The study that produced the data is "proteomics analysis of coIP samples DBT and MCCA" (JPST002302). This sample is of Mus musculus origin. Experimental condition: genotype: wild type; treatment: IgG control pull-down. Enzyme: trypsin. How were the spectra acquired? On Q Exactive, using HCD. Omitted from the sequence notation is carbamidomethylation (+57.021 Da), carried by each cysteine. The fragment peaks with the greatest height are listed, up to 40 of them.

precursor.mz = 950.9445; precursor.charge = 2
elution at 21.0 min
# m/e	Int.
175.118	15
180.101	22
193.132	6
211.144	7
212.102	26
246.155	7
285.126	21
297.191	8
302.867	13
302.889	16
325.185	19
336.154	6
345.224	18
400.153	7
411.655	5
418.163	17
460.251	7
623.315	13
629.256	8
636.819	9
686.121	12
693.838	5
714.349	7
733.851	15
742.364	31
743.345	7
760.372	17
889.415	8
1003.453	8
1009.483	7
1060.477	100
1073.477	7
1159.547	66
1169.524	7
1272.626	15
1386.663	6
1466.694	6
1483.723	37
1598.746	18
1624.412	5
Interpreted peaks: 175.118 (y1), 246.155 (y2), 345.224 (y3), 460.251 (y4), 623.315 (y5), 760.372 (y6), 889.415 (y7), 1003.453 (y8), 1060.477 (y9), 1159.547 (y10), 1272.626 (y11), 636.819 (y11^2), 1386.663 (y12), 693.838 (y12^2), 1483.723 (y13), 742.364 (y13^2), 1598.746 (y14), 418.163 (b3), 629.256 (b5), 743.345 (y6-NH3), 1466.694 (y13-NH3), 733.851 (y13-NH3^2), 285.126 (b2-H2O), 400.153 (b3-H2O), 212.102 (int(PN)), 325.185 (int(PNI))
Assignment: [+42.0106]-IM[+15.9949]DPNIVGNEHYDVAR
Reliability: 85%
Other candidates: something else, probability 15%
Theoretical neutral mass: 1899.8785 Da; Matched intensity: 80%; Backbone bonds with an ion: 14 of 15; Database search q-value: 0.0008; Residues whose order the peaks leave open: I1-M2